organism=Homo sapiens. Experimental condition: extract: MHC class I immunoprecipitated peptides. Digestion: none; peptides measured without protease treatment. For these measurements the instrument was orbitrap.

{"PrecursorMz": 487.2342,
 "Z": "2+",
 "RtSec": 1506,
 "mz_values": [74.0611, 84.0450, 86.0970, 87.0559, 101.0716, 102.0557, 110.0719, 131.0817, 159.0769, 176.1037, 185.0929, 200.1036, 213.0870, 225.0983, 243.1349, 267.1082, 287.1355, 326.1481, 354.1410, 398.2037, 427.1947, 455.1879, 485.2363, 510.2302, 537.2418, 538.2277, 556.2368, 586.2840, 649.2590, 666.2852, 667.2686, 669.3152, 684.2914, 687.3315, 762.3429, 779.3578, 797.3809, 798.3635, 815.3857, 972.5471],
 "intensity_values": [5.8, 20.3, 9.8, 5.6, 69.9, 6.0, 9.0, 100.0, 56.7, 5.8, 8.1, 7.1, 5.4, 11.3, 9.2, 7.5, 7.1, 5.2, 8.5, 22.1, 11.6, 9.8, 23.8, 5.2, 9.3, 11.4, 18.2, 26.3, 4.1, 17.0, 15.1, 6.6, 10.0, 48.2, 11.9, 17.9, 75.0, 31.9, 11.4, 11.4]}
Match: SAQTTSHEL
Match confidence: 99%
Mods: none
Theoretical neutral mass: 972.4512 Da
Matched intensity: 79%
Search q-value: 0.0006
Species: Homo sapiens
Order not shown by the fragments: S1-A2, H7-L9
Assignments: y3 at 398.2037; y4 at 485.2363; y5 at 586.2840; y6 at 687.3315; y7 at 815.3857; b2 at 159.0769; b3 at 287.1355; y2-H2O at 243.1349; y6-H2O at 669.3152; y7-H2O at 797.3809; y7-NH3 at 798.3635; a2 at 131.0817; internal-AQ at 200.1036; internal-SH at 225.0983; internal-HE at 267.1082; internal-TSH at 326.1481; internal-SHE at 354.1410; internal-TTSH at 427.1947; internal-TSHE at 455.1879; immonium T at 74.0611; immonium E-H2O at 84.0450; immonium L/I at 86.0970; immonium Q at 101.0716; immonium E at 102.0557; immonium H at 110.0719